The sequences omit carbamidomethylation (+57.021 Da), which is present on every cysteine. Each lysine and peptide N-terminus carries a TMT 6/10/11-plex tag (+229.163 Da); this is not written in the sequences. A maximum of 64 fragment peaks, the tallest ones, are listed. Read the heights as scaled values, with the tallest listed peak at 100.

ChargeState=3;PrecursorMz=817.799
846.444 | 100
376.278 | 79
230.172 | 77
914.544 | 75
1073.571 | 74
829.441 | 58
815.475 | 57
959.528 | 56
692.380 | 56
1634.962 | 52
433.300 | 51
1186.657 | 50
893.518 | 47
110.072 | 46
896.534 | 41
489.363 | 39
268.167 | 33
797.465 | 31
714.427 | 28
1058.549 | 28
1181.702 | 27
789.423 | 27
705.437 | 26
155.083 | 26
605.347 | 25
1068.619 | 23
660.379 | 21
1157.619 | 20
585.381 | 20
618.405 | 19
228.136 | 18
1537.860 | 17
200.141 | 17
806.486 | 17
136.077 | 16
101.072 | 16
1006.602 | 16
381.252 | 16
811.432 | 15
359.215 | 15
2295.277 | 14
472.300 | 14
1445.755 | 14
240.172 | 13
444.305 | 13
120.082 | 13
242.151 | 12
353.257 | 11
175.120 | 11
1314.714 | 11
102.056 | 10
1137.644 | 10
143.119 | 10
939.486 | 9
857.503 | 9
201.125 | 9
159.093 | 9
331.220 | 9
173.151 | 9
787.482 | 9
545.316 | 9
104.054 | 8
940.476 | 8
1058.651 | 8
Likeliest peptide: ELLETVPGLIVTQHSGDGK
Assignment confidence: confident, 99%
Modified residues: only the fixed ones
Formula: C103[13C]8H185N25[15N]2O34
Calculated monoisotopic mass: 2450.3786 Da
Explained intensity: 56%
Precursor neutral mass: 2450.375 Da
Order not shown by the fragments: P7-G8, T12-Q13, G16-D17
Peak labels:
846.444 | 100 = n/a
376.278 | 79 = y1
230.172 | 77 = whole tag
914.544 | 75 = b6
1073.571 | 74 = n/a
829.441 | 58 = y6
815.475 | 57 = b5
959.528 | 56 = n/a
692.380 | 56 = y5
1634.962 | 52 = n/a
433.300 | 51 = y2
1186.657 | 50 = n/a
893.518 | 47 = n/a
110.072 | 46 = immonium H
896.534 | 41 = b6-H2O
489.363 | 39 = n/a
268.167 | 33 = internal PGL
797.465 | 31 = b5-H2O
714.427 | 28 = b4
1058.549 | 28 = y8
1181.702 | 27 = b9
789.423 | 27 = n/a
705.437 | 26 = n/a
155.083 | 26 = internal PG
605.347 | 25 = y4
1068.619 | 23 = b8
660.379 | 21 = n/a
1157.619 | 20 = y9
585.381 | 20 = b3
618.405 | 19 = n/a
228.136 | 18 = n/a
1537.860 | 17 = y13
200.141 | 17 = n/a
806.486 | 17 = n/a
136.077 | 16 = n/a
101.072 | 16 = immonium Q
1006.602 | 16 = n/a
381.252 | 16 = internal PGLI
811.432 | 15 = y6-H2O
359.215 | 15 = b1
2295.277 | 14 = n/a
472.300 | 14 = b2
1445.755 | 14 = n/a
240.172 | 13 = n/a
444.305 | 13 = a2
120.082 | 13 = n/a
242.151 | 12 = n/a
353.257 | 11 = n/a
175.120 | 11 = n/a
1314.714 | 11 = n/a
102.056 | 10 = immonium E
1137.644 | 10 = n/a
143.119 | 10 = n/a
939.486 | 9 = y7-H2O
857.503 | 9 = n/a
201.125 | 9 = internal TV
159.093 | 9 = n/a
331.220 | 9 = a1
173.151 | 9 = n/a
787.482 | 9 = a5
545.316 | 9 = n/a
104.054 | 8 = n/a
940.476 | 8 = y7-NH3
1058.651 | 8 = n/a

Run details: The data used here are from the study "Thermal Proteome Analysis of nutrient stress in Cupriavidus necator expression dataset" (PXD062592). The sample was obtained from Cupriavidus necator H16. The sample: strain: H16; material: cells. Digested with trypsin. Note that the instrument was Q Exactive. Note that fragments of known charge are reported as if singly charged.